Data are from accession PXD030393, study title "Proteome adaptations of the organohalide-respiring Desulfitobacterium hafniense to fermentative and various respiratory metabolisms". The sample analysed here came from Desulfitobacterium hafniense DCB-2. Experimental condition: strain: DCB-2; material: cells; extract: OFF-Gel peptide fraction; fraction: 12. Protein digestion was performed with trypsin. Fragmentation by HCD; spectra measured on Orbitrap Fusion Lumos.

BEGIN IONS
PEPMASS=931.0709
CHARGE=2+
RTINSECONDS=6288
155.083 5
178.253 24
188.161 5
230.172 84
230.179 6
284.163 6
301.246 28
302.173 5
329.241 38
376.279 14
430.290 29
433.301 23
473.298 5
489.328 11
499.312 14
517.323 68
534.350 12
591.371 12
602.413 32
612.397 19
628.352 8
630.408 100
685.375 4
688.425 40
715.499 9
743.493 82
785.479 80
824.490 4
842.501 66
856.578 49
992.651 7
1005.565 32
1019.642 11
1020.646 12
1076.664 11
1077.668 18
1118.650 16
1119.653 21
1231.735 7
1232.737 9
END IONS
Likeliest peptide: (tmt)-VTSLILYGPPGTGK(tmt) - near certain, 99%
Mods: a TMT 6/10/11-plex tag on the N-terminus and a TMT 6/10/11-plex tag on K14 | Matched intensity: 93% | Protein: Replication-associated recombination protein A (Dhaf_3583, B8FQR3) | Protein's organism: Desulfitobacterium hafniense
Fragment matches: y1 (376.279), y2 (433.301), y3 (534.350), y4 (591.371), y5 (688.425), y6 (785.479), y7 (842.501), y8 (1005.565), y9 (1118.650), y10 (1231.735), b1 (329.241), b2 (430.290), b3 (517.323), b4 (630.408), b5 (743.493), b6 (856.578), b7 (1019.642), b8 (1076.664), y7-H2O (824.490), b3-H2O (499.312), b4-H2O (612.397), a1 (301.246), a3 (489.328), a4 (602.413), a5 (715.499), internal GP (155.083), internal TSL-H2O (284.163), internal TSL (302.173), intact tag (230.172), b7 M+1 (1020.646), y9 M+1 (1119.653), y10 M+1 (1232.737)